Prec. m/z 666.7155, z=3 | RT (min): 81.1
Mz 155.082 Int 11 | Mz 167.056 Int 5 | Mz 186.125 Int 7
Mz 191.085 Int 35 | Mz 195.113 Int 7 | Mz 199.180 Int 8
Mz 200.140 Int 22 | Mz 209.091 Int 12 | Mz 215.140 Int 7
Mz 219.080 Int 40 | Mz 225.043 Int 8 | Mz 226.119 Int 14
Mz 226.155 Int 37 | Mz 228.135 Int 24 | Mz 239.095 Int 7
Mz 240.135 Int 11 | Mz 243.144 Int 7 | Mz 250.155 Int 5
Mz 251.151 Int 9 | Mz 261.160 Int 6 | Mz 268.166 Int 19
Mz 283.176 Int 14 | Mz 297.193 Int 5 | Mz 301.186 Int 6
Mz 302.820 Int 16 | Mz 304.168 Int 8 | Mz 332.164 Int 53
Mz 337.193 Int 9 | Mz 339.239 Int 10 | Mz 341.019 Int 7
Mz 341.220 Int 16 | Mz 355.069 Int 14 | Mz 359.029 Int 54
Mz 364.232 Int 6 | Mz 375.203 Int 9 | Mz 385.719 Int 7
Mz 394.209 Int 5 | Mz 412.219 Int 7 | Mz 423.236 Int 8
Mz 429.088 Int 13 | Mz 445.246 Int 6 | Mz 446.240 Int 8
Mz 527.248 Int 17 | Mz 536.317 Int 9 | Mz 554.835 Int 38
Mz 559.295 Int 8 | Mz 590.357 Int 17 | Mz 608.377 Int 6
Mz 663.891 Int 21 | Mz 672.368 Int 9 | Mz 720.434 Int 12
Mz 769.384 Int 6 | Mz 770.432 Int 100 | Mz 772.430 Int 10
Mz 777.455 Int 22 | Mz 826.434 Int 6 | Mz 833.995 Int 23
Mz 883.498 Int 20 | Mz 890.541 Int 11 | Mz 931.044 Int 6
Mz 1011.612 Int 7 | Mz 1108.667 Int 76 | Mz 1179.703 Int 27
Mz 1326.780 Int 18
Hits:
* M[Oxidation]ALLNIFAPKLPHLFTR 0.99
Chemical formula: C95H152N24O21S | Monoisotopic mass: 1997.1285 Da | Precursor mass error: -1.9 ppm | Bond coverage: 12 of 16 | Protein match: HECT domain E3 ubiquitin protein ligase 4 (Hectd4, E9Q2E4) | Position in protein: 2873-2889 | Measured neutral mass: 1997.125 Da | Residues the ladder does not order: M1-A2, K10-L11, F15-R17
Labelled peaks: 423.236 [y3 +FTR], 536.317 [y4 +L], 337.193 [y5^2 +H], 770.432 [y6 +P], 385.719 [y6^2], 1011.612 [y8 +KL], 1108.667 [y9 +P], 554.835 [y9^2], 1179.703 [y10 +A], 590.357 [y10^2], 1326.780 [y11 +F], 663.891 [y11^2], 720.434 [y12^2 +I], 777.455 [y13^2 +N], 833.995 [y14^2 +L], 890.541 [y15^2 +L], 219.080 [b2 +M[Oxidation]A], 332.164 [b3 +L], 445.246 [b4 +L], 559.295 [b5 +N], 672.368 [b6 +I], 155.082 [b2-CH4SO], 268.166 [b3-CH4SO], 608.377 [b6-CH4SO], 191.085 [a2], 304.168 [a3], 200.140 [int. LN-CO], 226.155 [int. PK], 228.135 [int. LN], 251.151 [int. HL], 261.160 [int. IF], 297.193 [int. APK], 339.239 [int. PKL], 341.220 [int. LLN], 375.203 [int. NIF], 446.240 [int. NIFA]

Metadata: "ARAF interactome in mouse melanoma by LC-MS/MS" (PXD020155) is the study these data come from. This sample is of Mus musculus origin. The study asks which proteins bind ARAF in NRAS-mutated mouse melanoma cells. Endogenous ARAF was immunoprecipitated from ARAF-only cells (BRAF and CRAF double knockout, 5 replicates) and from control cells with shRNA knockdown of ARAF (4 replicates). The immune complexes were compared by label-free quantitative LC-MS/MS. For digestion, trypsin was used. Spectra from Q Exactive HF-X, fragmentation method HCD.